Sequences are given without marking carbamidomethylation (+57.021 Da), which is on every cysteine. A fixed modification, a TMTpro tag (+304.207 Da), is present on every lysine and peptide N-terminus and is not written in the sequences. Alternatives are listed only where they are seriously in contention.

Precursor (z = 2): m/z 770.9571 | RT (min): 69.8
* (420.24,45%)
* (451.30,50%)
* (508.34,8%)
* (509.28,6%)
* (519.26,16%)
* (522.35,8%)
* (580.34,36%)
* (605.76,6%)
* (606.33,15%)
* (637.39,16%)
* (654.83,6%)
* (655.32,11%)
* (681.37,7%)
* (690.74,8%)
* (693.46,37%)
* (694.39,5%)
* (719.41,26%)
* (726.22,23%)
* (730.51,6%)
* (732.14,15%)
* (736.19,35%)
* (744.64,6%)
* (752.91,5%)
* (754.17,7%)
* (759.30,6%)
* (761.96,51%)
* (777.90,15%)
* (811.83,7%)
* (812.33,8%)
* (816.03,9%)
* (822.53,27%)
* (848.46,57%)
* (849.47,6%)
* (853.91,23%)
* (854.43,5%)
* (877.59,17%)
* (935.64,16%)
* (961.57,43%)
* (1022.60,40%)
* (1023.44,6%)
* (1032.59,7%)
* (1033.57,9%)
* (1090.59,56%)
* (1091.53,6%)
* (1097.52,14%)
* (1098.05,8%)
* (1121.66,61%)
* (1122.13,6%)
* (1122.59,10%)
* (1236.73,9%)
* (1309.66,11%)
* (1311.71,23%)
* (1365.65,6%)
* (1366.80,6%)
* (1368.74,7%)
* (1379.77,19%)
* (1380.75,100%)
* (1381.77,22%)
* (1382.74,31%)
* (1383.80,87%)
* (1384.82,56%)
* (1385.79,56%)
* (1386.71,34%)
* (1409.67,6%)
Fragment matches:
451.30	y1 +K
580.34	y2 +E
693.46	y3 +I
822.53	y4 +E
935.64	y5 +L
1022.60	y6 +S
1121.66	y7 +V
420.24	b1 +D
519.26	b2 +V
606.33	b3 +S
719.41	b4 +L
848.46	b5 +E
961.57	b6 +I
1090.59	b7 +E
761.96	p-H2O++
694.39	y3 iso1
849.47	b5 iso1
1023.44	y6 iso1
1091.53	b7 iso1
Top candidate: DVSLEIEK
How sure: 0.99
Monoisotopic mass: 1539.9005 Da | Mass error: -0.6 ppm | Share of listed intensity explained: 43% | Bond coverage: 7 of 7 | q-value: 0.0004 | Protein match: Cell division ATP-binding protein FtsE (ftsE, A0A291Q9H3) | Protein positions: 21-28 | Organism: Streptomyces formicae | Neutral mass: 1539.900 Da | Residues whose order the peaks leave open: none

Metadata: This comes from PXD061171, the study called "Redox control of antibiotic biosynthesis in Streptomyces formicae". Sample species: Streptomyces formicae. Sample conditions: material: whole-cell biomass; medium: SFM agar; time: 5 days growth. Digest: trypsin. Tandem mass spectra were obtained on Orbitrap Eclipse by means of CID fragmentation. Fragment masses are of low resolution, good to about 0.5 m/z.